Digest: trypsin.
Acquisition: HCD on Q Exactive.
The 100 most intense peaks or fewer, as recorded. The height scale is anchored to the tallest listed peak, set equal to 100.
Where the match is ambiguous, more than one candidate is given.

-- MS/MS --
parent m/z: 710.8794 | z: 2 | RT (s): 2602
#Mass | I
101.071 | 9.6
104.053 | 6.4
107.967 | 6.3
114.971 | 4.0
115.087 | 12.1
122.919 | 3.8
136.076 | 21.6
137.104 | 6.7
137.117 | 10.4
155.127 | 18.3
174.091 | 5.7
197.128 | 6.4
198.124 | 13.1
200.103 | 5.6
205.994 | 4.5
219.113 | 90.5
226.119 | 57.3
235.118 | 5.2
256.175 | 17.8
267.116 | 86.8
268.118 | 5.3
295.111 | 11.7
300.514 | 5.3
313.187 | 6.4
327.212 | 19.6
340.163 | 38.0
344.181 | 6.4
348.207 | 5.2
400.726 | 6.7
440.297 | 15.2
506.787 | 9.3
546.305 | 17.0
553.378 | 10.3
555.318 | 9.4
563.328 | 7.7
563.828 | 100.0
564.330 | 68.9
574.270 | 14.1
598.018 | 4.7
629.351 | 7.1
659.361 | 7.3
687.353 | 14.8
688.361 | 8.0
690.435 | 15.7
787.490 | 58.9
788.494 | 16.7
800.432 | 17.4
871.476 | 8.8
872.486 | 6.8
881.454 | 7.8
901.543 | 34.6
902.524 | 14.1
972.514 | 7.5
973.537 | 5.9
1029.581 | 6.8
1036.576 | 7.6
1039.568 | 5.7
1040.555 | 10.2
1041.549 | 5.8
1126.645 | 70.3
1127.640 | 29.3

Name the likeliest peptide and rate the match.
YMPQNPHIIATK(+8.01) - 0.99

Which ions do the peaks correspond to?
563.828 -> y10^2; 267.116 -> a2; 1126.645 -> y10; 564.330 -> y10^2 M+1; 787.490 -> y7; 226.119 -> int. PQ; 340.163 -> int. PQN; 901.543 -> y8; 1127.640 -> y10 M+1; 136.076 -> Imm-Y; 327.212 -> y3; 155.127 -> y1; 256.175 -> y2; 788.494 -> y7 M+1; 690.435 -> y6; 440.297 -> y4; 574.270 -> int. PQNPH; 198.124 -> int. PQ-CO; 295.111 -> b2; 137.117 -> y1-H2O; 553.378 -> y5; 101.071 -> Imm-Q; 555.318 -> y10-NH3^2; 506.787 -> y9-NH3^2; 629.351 -> y11^2; 1029.581 -> y9; 104.053 -> Imm-M; 268.118 -> a2 M+1; 235.118 -> int. PH

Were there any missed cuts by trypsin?
None were missed.

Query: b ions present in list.
b2.